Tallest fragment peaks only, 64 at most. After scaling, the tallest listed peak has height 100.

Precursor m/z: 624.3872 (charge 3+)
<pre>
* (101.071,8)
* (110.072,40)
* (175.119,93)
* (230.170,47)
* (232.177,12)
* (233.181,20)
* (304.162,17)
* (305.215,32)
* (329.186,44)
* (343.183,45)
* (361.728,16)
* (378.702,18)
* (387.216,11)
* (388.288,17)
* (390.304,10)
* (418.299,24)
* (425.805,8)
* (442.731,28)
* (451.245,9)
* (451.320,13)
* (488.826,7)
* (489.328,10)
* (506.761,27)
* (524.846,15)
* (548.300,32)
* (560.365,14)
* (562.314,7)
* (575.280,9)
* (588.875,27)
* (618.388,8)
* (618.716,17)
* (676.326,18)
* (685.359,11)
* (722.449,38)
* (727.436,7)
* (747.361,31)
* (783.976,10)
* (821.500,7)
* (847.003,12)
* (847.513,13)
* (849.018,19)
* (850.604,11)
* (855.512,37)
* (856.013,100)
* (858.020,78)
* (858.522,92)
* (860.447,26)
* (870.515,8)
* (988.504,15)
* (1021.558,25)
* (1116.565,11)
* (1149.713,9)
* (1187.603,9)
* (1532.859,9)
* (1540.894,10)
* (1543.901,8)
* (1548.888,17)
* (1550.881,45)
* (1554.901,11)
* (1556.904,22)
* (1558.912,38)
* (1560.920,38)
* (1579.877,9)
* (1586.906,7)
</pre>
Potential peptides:
1. (+304.21)-LK(+304.21)PSDK(+304.21)DR | 0.80
Precursor neutral mass: 1870.140 Da
Peak identities: y1 +R at 175.119, y3 +K(+304.21)D at 722.449, y3²⁺ at 361.728, y6 +PSD at 1021.558, y7²⁺ +K(+304.21) at 727.436, b1 +(+304.21)-L at 418.299, b2 +K(+304.21) at 850.604, b2²⁺ at 425.805, b5 +PSD at 1149.713, b7²⁺ +K(+304.21)D at 849.018, a1 at 390.304, precursor-H2O³⁺ at 618.388, precursor-NH3³⁺ at 618.716, cleaved tag at 305.215
Looks chimeric with: (+304.21)-QDHAQQLATAAEER, charge 3, m/z 624.66; its peaks: y2 at 304.162, b2 at 548.300, y5 at 575.280, y6 at 676.326, b3 at 685.359, y7 at 747.361, y8 at 860.447, y9 at 988.504, y10 at 1116.565, y11 at 1187.603

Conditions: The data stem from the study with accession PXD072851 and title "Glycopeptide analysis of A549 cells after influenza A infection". Recorded for this sample: organism: Homo sapiens; influenza A virus; strain: A549; material: cells; fraction: F13. Digestion of the proteins employed trypsin. The peptide ions were fragmented by HCD.